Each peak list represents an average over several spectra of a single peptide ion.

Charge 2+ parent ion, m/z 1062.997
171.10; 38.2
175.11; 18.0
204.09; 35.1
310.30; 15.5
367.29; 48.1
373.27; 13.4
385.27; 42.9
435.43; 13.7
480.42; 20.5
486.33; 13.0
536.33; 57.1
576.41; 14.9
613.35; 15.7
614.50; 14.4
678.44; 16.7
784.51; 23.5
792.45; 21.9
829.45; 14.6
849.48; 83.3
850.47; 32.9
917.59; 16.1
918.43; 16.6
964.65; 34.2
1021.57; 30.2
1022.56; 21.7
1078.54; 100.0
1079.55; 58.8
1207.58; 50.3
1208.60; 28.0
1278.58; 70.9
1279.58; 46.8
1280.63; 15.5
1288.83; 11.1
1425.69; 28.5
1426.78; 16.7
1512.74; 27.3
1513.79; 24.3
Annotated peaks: 204.09: y2 +GK, 536.33: y5 +AC(cam)T, 678.44: y7 +AA, 792.45: y9 +GG, 849.48: y10 +G, 964.65: y11 +D, 1021.57: y12 +G, 1078.54: y13 +G, 1207.58: y14 +E, 1278.58: y15 +A, 1425.69: y16 +F, 1512.74: y17 +S, 171.10: b2 +AV, 385.27: b4 +LT, 613.35: b6 +LN(deam), 918.43: b9 +SFA, 367.29: b4-H2O, 480.42: b5-H2O, 829.45: b8-H2O, 850.47: y10 isotope, 1022.56: y12 isotope, 1079.55: y13 isotope, 1208.60: y14 isotope, 1279.58: y15 isotope, 1426.78: y16 isotope, 1513.79: y17 isotope
Proposed sequence: AVLTLN(deam)SFAEGGDGGGAAAC(cam)TGK (0.99)
Formula: C88H141N25O34S | Calculated monoisotopic mass: 2123.9793 Da | Explained intensity: 85% | Protein: Kiwellin-1 (KWL1, A0A1D6GNR3) | Protein positions: 85-107 | Residues whose order the peaks leave open: A1-V2, L3-T4, L5-N6, A19-T21, G22-K23

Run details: Sample species: Zea mays. The spectra were recorded with HCD fragmentation. The fragment scans are low resolution (about ±0.5 m/z).